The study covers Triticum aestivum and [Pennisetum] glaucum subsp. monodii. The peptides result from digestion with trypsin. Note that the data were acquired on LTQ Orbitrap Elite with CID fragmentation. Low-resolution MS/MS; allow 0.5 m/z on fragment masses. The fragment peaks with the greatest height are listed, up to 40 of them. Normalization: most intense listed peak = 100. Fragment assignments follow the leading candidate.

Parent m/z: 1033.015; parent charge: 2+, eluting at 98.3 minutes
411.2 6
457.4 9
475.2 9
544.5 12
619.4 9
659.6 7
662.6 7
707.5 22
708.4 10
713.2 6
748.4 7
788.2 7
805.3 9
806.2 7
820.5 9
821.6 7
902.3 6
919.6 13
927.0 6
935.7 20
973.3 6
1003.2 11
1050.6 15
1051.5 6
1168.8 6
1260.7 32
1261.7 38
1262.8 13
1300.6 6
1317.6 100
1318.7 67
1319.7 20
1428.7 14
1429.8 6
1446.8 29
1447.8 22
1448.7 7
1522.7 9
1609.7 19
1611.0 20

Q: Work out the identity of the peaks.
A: 544.5 y5; 619.4 b5; 659.6 y12++; 707.5 y6; 708.4 y6 13C; 748.4 b6; 788.2 b7-NH3; 805.3 b7; 820.5 y7; 902.3 b8; 935.7 y8; 1050.6 y9; 1051.5 y9 13C; 1260.7 y11; 1300.6 y12-NH3; 1317.6 y12; 1318.7 y12 13C; 1428.7 y13-H2O; 1446.8 y13; 1447.8 y13 13C; 1609.7 y14

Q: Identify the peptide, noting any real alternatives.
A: VENLYEGPLDDIYANAIR
Certainty: 0.99

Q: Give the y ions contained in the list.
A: y5, y6, y7, y8, y9, y11, y12, y13 and y14.

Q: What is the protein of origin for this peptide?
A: Tr-type G domain-containing protein (CFC21_074678, A0A9R1HP51, Triticum aestivum), residues 351 to 368 (other genes whose proteins hold it: 10).